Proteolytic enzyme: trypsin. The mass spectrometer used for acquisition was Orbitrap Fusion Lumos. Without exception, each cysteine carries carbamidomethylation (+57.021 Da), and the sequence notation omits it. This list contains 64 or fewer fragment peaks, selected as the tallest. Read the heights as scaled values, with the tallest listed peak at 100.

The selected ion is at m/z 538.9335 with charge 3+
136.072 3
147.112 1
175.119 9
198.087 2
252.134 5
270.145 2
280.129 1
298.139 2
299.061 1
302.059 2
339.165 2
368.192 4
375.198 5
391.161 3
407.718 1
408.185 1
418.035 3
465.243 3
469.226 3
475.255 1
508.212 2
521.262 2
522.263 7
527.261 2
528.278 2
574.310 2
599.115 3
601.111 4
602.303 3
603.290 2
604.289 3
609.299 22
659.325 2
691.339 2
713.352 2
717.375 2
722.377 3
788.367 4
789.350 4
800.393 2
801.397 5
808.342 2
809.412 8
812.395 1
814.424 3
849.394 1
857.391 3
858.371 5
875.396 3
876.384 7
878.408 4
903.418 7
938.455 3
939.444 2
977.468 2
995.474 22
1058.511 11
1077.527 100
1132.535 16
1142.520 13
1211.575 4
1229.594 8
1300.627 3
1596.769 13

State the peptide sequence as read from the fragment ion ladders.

The neutral mass calculated from the precursor m/z 538.9335 and charge 3+ is 1613.779 Da.

Series: y; read from: C-terminus; start: water plus a proton (19.018):
y1 175.119: +156.101 = R
y3 375.198: +200.079 = tentatively A + E, order unknown
y4 522.263: +147.065 = F
y5 609.299: +87.036 = S
y6 722.377: +113.078 = L/I
y7 809.412: +87.035 = S
y8 938.455: +129.043 = E
y9 995.474: +57.019 = G
y10 1132.535: +137.061 = H
y11 1229.594: +97.059 = P
y12 1300.627: +71.033 = A
Interval from the last y ion to the full peptide (MH+): 314.16 = tentatively K + W, order unknown

Combined: {314.16}APHGESLSF{200.079}R. These steps give only the mass of each gap. Each L may be isoleucine.

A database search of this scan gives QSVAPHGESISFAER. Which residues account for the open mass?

The gap of 314.16 is QSV, calculated 314.159.
The gap of 200.079 is AE, calculated 200.080.
Total: 1613.780 Da calculated, 1613.779 Da from the precursor.

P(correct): 0.99
Ion assignments: 175.119 = y1+; 198.087 = b2-H2O+; 298.139 = b3-NH3+; 368.192 = b4-H2O+; 375.198 = y3+; 465.243 = b5-H2O+; 508.212 = PHGES internal; 522.263 = y4+; 602.303 = b6-H2O+; 603.290 = b6-NH3+; 609.299 = y5+; 659.325 = b7-H2O+; 691.339 = y13-H2O++; 722.377 = y6+; 788.367 = b8-H2O+; 789.350 = b8-NH3+; 809.412 = y7+; 875.396 = b9-H2O+; 876.384 = b9-NH3+; 938.455 = y8+; 977.468 = y9-H2O+; 995.474 = y9+; 1132.535 = y10+; 1211.575 = y11-H2O+; 1229.594 = y11+; 1300.627 = y12+